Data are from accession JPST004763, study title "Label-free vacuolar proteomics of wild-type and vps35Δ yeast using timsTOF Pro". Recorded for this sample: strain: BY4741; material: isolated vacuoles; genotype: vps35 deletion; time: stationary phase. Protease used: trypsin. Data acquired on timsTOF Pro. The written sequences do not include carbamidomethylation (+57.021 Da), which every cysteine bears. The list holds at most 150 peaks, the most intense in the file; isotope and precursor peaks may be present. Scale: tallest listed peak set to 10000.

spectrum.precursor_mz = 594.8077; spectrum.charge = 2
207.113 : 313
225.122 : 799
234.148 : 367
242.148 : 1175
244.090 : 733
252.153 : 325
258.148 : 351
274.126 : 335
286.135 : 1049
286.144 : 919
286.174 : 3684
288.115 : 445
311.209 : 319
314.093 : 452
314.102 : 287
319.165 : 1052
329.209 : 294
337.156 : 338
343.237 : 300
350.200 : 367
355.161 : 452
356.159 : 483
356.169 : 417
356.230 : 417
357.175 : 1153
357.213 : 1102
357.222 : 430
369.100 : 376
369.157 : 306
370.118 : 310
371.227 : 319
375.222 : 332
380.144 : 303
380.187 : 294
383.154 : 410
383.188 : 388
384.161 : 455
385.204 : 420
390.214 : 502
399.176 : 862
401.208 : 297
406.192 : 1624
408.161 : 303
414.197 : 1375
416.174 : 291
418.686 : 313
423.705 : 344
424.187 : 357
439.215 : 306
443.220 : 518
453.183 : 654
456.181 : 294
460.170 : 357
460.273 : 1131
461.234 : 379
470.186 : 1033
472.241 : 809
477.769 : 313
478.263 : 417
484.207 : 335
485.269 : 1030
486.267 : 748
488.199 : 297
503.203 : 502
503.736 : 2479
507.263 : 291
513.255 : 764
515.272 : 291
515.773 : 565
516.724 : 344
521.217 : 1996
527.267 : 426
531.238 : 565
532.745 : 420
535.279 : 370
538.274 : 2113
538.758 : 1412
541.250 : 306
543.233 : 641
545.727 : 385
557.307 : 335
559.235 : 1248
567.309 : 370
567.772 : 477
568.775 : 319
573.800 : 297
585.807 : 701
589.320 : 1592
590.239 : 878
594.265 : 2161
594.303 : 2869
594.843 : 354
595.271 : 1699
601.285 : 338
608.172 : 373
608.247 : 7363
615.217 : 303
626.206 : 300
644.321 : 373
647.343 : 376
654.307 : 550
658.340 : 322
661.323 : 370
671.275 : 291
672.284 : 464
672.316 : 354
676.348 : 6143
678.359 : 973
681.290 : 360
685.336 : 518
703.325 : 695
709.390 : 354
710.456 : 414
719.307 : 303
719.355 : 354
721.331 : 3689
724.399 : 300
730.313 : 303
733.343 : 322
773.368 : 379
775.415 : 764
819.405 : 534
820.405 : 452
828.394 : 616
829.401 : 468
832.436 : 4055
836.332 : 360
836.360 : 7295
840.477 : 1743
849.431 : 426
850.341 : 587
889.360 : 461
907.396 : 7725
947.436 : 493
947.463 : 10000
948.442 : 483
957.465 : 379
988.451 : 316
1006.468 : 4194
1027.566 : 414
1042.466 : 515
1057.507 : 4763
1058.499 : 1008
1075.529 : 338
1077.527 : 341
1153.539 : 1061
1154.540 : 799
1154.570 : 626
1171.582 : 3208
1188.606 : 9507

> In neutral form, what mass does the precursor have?
1187.601 Da, found by subtracting 1.00728 from the m/z and multiplying the difference by 2.

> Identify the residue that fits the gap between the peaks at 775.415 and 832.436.
The difference is 57.021, which corresponds to glycine (G), residue mass 57.021.

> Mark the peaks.
225.122 (b(2)-NH3); 242.148 (b(2)); 288.115 (internal-SEA); 357.175 (b(3)); 371.227 (y(3)-H2O); 414.197 (b(4)); 460.273 (y(4)); 585.807 (prec-H2O²⁺); 589.320 (y(5)); 658.340 (y(6)-H2O); 676.348 (y(6)); 775.415 (y(7)); 832.436 (y(8)); 947.463 (y(9)); 1057.507 (y(10)-H2O); 1075.529 (y(10)); 1188.606 (prec)

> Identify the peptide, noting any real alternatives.
LQDGVSEAIEK (confident)

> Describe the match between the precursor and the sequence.
Computed m/z 594.8090, giving -2.1 ppm error.

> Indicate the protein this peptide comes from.
Probable phospholipid-transporting ATPase DNF3 (DNF3, Q12674), residues 1092 to 1102.